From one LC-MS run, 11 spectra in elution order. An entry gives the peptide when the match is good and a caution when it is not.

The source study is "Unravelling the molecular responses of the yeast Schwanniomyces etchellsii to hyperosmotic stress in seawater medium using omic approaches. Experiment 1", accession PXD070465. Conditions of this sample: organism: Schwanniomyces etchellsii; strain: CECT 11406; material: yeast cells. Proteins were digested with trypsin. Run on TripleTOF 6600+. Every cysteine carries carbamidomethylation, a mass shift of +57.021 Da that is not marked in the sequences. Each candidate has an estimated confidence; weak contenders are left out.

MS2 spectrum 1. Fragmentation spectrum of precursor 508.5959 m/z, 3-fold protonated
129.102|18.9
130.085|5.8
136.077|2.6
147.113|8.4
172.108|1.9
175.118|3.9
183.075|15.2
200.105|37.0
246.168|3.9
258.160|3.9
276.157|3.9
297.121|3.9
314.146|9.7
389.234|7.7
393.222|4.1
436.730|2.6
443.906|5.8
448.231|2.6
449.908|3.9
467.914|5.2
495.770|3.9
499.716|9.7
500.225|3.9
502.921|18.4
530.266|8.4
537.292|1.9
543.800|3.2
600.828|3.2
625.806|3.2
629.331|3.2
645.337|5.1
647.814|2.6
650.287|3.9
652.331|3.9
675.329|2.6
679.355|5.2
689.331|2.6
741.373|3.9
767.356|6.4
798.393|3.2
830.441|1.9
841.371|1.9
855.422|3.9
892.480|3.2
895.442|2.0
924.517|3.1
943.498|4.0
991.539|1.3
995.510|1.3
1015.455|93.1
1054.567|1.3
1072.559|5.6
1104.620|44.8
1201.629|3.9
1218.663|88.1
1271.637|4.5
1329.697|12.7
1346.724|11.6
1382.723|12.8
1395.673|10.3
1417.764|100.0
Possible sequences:
* KTNGEVKDDGAYVK, strong
PTMs: none; Neutral mass: 1522.766 Da
Fragment ions:
147.113,y1
537.292,y5
652.331,y6
767.356,y7
895.442,y8
448.231,y8++
647.814,y12++
1395.673,y13
530.266,b5
629.331,b6
436.730,b8++
689.331,b13++
129.102,y1-H2O
130.085,y1-NH3
855.422,b8-NH3
502.921,precursor-NH3+++
136.077,imm(Y)

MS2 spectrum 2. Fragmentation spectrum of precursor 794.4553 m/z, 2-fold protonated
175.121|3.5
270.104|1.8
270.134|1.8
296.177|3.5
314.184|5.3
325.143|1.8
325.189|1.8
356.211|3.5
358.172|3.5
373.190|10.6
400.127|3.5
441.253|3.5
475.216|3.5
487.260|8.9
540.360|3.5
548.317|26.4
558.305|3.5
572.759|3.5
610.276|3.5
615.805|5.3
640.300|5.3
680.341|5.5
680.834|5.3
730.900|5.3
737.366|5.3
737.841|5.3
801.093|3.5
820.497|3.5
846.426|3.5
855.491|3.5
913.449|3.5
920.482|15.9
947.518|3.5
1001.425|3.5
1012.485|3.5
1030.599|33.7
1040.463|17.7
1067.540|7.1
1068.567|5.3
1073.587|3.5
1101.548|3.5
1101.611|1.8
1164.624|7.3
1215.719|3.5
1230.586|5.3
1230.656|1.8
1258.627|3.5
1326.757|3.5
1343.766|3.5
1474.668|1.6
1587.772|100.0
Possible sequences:
* MIQGKPLYVALAQR, strong
PTMs: none; Neutral mass: 1586.896 Da
Fragment ions:
175.121,y1
1030.599,y9
1215.719,y11
1343.766,y12
373.190,b3
558.305,b5
1101.611,b10
1326.757,y12-NH3

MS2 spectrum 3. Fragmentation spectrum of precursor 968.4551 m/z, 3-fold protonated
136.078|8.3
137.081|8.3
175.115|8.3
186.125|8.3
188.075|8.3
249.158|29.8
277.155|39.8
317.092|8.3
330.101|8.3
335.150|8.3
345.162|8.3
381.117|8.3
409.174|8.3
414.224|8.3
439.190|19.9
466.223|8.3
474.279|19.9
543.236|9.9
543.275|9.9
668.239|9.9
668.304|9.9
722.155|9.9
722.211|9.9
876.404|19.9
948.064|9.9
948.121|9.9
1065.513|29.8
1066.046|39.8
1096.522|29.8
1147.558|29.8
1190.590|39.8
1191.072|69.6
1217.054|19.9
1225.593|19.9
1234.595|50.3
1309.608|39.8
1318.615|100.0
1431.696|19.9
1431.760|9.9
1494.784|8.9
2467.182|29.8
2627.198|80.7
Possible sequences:
* LYCSSYGVEYIHIPSKEQCDWLR, strong
PTMs: only the fixed ones; Neutral mass: 2902.343 Da
Fragment ions:
175.115,y1
474.279,y3
1318.615,y10
1431.696,y11
1065.513,y17++
1190.590,y19++
2467.182,y20
2627.198,y21
277.155,b2
1225.593,y20-NH3++
876.404,b15-H2O++
249.158,a2
136.078,imm(Y)

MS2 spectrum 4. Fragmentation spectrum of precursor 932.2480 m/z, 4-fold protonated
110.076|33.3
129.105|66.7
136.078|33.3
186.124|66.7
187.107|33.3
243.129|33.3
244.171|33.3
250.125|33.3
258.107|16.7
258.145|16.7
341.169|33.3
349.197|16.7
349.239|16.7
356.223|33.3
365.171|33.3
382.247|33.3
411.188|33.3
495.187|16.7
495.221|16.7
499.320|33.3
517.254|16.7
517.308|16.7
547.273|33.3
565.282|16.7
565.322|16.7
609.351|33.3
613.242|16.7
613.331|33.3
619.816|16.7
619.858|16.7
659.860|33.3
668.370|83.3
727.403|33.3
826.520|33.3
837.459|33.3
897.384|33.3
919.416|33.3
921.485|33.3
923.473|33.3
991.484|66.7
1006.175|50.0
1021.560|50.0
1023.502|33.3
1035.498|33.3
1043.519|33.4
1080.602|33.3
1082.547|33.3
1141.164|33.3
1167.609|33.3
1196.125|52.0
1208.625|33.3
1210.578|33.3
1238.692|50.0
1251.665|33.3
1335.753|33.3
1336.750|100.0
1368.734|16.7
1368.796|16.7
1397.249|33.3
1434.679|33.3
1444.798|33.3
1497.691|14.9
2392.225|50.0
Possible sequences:
* GKTLYFSHGFSPVFKDLTHVEPPTDVDVILAAPK, weak
Neutral mass: 3724.963 Da
Fragment ions:
499.320,y5
826.520,y8
1238.692,y12
619.858,y12++
1335.753,y13
668.370,y13++
186.124,b2
991.484,b9
1196.125,b21++
659.860,y13-NH3++
382.247,b4-H2O
411.188,int PPTD
136.078,imm(Y)

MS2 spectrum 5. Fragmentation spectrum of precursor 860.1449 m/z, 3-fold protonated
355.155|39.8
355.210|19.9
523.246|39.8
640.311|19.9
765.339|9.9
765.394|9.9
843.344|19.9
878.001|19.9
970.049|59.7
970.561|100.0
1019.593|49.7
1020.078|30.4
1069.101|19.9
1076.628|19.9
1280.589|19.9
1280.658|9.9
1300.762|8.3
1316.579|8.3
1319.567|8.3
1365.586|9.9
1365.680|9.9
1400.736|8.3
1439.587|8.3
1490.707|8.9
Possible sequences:
* [Gln->pyro-Glu]-QATASVVPSASSLVITALKEPVRDR, weak
Neutral mass: 2577.413 Da
Fragment ions:
878.001,y16++
970.049,y18++
1019.593,y19++
1069.101,y20++
355.155,b4
640.311,b7
523.246,b6-H2O

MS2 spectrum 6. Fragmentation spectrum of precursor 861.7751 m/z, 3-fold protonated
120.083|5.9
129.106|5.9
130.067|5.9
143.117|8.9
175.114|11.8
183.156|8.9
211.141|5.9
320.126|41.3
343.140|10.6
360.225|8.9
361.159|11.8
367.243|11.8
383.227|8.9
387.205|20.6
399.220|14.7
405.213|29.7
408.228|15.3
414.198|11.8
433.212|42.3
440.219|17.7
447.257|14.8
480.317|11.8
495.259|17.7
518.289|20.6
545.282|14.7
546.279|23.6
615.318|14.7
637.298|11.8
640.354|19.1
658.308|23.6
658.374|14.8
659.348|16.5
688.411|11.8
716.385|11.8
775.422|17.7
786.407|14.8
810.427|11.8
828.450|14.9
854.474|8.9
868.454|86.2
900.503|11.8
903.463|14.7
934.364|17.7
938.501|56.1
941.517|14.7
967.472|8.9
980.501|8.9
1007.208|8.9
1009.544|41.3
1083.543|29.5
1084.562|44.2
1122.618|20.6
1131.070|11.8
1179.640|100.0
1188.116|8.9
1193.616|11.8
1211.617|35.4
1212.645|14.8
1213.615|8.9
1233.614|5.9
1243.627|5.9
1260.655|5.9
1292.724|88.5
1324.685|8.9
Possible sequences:
* CSILALSTLGDQIQSQPLYSFGGK, strong
PTMs: only the fixed ones; Neutral mass: 2582.303 Da
Fragment ions:
408.228,y4
495.259,y5
658.308,y6
868.454,y8
1083.543,y10
1211.617,y11
1324.685,y12
361.159,b3
545.282,b5
658.374,b6
1193.616,y11-H2O
343.140,b3-H2O
640.354,b6-H2O
828.450,b8-H2O
941.517,b9-H2O
414.198,int LGDQ
120.083,imm(F)

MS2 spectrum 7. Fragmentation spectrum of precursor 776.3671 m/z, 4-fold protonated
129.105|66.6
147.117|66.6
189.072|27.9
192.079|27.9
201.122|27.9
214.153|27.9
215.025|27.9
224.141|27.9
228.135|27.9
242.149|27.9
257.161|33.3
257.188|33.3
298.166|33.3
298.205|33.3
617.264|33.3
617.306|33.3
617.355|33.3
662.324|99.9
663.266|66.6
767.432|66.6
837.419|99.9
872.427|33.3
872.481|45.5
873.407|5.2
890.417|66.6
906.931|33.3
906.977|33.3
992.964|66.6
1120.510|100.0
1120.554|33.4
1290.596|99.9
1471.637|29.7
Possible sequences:
* QEYQLLDIDDGFLSLMTQDGDTKDDVK, weak
Neutral mass: 3101.439 Da
Fragment ions:
1120.510,y10
906.931,y16++
992.964,y18++
662.324,b5
890.417,b7
1290.596,b11
872.427,b7-H2O
873.407,b7-NH3

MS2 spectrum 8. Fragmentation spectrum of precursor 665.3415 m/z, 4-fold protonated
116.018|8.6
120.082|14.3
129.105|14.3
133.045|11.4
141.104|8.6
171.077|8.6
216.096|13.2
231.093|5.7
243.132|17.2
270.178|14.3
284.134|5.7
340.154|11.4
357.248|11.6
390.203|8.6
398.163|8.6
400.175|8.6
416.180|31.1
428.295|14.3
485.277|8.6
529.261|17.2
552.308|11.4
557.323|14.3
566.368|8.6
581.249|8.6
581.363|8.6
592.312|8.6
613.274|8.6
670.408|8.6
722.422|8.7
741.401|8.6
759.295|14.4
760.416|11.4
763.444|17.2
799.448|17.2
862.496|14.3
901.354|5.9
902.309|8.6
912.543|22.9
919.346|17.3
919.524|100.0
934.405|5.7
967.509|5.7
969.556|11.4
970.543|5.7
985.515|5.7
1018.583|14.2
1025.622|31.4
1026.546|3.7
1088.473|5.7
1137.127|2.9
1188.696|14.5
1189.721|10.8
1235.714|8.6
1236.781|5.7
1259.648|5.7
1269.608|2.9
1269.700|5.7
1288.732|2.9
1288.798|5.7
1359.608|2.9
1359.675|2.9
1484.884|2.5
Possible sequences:
* NTEAIDDCPAGNIVGLVGVDQFLLK, strong
PTMs: only the fixed ones; Neutral mass: 2657.337 Da
Fragment ions:
763.444,y6
862.496,y7
919.524,y8
1018.583,y9
1188.696,y11
216.096,b2
416.180,b4
529.261,b5
919.346,b8
398.163,b4-H2O
901.354,b8-H2O
902.309,b8-NH3
120.082,imm(F)

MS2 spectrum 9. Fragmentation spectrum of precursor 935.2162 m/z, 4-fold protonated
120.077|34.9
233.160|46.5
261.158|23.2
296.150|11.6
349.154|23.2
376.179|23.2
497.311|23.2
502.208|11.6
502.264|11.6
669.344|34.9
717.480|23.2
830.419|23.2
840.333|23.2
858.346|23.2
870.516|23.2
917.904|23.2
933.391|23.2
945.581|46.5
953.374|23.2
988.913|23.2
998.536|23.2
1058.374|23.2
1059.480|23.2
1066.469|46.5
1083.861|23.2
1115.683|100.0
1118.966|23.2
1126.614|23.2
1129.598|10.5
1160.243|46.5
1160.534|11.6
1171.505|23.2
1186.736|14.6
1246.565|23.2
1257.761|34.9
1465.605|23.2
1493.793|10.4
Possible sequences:
* IFDNDSFNIGYDSAKGEFTDMIAAGIIDPFKVVK, weak
Neutral mass: 3736.836 Da
Fragment ions:
717.480,y6
945.581,y8
1115.683,y10
1186.736,y11
1257.761,y12
261.158,b2
1066.469,b9
1118.966,b20++
349.154,int SFN

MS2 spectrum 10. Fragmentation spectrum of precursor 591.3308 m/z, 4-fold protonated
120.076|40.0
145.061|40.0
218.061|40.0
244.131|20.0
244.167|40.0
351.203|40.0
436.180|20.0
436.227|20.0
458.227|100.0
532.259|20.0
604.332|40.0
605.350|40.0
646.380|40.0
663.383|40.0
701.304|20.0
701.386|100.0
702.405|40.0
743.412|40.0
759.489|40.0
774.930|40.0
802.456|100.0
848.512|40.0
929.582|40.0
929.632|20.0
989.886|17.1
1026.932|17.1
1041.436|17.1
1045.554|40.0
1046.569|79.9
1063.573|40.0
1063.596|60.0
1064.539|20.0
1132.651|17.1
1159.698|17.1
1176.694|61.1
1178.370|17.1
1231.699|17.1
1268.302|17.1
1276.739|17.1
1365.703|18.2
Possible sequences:
* IALIHDIAESLVGDITPFGGVPK, weak
Neutral mass: 2361.294 Da
Fragment ions:
244.167,y2
701.386,y7
351.203,y7++
802.456,y8
663.383,b6
1063.573,b10
1045.554,b10-H2O

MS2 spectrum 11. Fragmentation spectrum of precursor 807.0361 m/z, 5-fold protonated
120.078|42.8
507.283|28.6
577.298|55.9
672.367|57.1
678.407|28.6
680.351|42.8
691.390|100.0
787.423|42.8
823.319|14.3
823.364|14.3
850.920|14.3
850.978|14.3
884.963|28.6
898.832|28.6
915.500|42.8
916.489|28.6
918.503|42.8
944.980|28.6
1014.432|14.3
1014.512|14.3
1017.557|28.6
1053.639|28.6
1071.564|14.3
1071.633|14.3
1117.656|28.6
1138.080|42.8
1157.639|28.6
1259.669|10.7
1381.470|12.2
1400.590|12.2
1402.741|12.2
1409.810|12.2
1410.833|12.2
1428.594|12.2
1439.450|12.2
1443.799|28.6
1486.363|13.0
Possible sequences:
* [Gln->pyro-Glu]-QKKPIHAEPPSFVEQSTSAEVLETGIKVVDLLAPYAR, weak
Neutral mass: 4030.144 Da
Fragment ions:
577.298,y5
918.503,y8
1017.557,y9
915.500,b8
672.367,b12++
1157.639,y22-H2O++
884.963,b16-H2O++
1014.512,b19-H2O++
120.078,imm(F)